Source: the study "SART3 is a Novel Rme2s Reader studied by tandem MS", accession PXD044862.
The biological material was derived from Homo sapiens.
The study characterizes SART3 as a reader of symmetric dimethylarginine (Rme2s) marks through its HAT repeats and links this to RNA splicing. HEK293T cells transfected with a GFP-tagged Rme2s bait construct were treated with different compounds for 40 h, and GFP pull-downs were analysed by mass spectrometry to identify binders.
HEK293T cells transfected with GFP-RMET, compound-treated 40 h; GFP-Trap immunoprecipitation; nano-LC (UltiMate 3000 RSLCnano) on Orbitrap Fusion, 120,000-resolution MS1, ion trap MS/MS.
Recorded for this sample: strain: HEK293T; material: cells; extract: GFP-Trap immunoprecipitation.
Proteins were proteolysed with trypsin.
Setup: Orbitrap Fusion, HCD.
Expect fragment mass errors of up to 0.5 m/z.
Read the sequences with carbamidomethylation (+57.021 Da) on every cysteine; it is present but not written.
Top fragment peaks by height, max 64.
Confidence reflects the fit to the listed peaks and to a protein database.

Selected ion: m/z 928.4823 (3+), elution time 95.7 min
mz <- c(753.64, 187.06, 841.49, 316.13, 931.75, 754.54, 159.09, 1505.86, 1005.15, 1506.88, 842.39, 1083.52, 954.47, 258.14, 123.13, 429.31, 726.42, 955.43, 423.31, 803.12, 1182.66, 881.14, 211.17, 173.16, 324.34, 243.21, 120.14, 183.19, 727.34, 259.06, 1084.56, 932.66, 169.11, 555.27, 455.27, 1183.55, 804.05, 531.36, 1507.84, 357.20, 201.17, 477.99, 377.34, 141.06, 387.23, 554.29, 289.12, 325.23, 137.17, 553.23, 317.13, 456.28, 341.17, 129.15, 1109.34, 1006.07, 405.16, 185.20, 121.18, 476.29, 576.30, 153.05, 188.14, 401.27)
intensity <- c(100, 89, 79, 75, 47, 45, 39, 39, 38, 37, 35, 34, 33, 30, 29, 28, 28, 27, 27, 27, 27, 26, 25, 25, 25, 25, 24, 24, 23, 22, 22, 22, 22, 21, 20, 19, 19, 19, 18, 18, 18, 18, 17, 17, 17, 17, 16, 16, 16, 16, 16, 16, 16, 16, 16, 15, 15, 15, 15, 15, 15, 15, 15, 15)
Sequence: MSKGEELFTGVVPILVELDGDVNGHK (confidence 99%)
Chemical formula: C123H199N31O40S
Calculated mass: 2782.4211 Da
Matched intensity: 43%
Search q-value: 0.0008
Protein: Green fluorescent protein (GFP, P42212)
Species: Aequorea victoria
Fragment matches: 341.17 (y3), 455.27 (y4), 554.29 (y5), 726.42 (y7), 841.49 (y8), 954.47 (y9), 477.99 (y9^2+), 1083.52 (y10), 1182.66 (y11), 1505.86 (y14), 753.64 (y14^2+), 803.12 (y15^2+), 881.14 (y17^2+), 931.75 (y18^2+), 1005.15 (y19^2+), 129.15 (y1-H2O), 201.17 (b2-H2O), 387.23 (b4-NH3), 120.14 (immonium F), 842.39 (y8 13C), 1084.56 (y10 13C), 1183.55 (y11 13C), 1506.88 (y14 13C)